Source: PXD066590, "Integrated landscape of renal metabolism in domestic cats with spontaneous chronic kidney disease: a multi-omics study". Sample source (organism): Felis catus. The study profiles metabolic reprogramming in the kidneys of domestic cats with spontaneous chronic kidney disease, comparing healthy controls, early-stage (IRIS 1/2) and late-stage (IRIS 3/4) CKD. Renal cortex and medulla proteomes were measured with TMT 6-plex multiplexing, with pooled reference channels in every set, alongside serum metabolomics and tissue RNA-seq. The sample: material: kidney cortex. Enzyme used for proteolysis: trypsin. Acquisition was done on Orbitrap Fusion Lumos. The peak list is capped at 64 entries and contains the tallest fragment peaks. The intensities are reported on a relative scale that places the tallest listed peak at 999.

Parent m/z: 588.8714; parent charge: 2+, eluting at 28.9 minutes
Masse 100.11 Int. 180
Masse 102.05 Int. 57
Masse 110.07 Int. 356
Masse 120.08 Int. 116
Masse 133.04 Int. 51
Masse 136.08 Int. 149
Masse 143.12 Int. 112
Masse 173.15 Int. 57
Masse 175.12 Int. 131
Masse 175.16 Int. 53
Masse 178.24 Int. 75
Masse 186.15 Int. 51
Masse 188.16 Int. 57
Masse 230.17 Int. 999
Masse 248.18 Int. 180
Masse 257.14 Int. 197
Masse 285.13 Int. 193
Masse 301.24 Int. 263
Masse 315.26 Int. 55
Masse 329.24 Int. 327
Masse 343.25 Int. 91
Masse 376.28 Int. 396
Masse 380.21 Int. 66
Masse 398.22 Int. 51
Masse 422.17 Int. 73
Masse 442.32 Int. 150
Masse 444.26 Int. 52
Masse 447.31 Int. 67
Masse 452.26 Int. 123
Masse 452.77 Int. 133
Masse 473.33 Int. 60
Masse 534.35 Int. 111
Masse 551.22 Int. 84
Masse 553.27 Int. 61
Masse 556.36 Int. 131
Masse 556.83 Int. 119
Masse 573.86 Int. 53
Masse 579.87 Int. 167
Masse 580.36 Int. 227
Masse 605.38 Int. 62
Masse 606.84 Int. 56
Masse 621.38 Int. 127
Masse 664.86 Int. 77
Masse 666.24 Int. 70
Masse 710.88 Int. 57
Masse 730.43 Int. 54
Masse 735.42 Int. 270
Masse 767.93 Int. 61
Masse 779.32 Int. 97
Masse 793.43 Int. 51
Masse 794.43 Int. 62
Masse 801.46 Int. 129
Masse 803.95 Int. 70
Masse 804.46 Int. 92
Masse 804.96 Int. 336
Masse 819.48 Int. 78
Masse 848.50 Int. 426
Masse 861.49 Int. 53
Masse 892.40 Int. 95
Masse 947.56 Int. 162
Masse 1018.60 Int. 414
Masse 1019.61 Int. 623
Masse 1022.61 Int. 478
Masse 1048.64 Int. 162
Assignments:
ion	m/z
y_1	376.28
y_2	447.31
y_3	534.35
y_4	621.38
y_5	735.42
y_6	848.50
b_1	329.24
b_2	442.32
b_3	556.36
b_5	730.43
b_6	801.46
a_1	301.24
parent-18^2	579.87
parent-17^2	580.36
whole tag	230.17
Candidates, best first: {"[TMT6plex]-VINSSAK[TMT6plex]": "firm"}
PTMs: a TMT 6/10/11-plex tag on the N-terminus and a TMT 6/10/11-plex tag on K7 | Calculated monoisotopic mass: 1175.7280 Da | Precursor error: +0.2 ppm | Share of listed intensity explained: 38%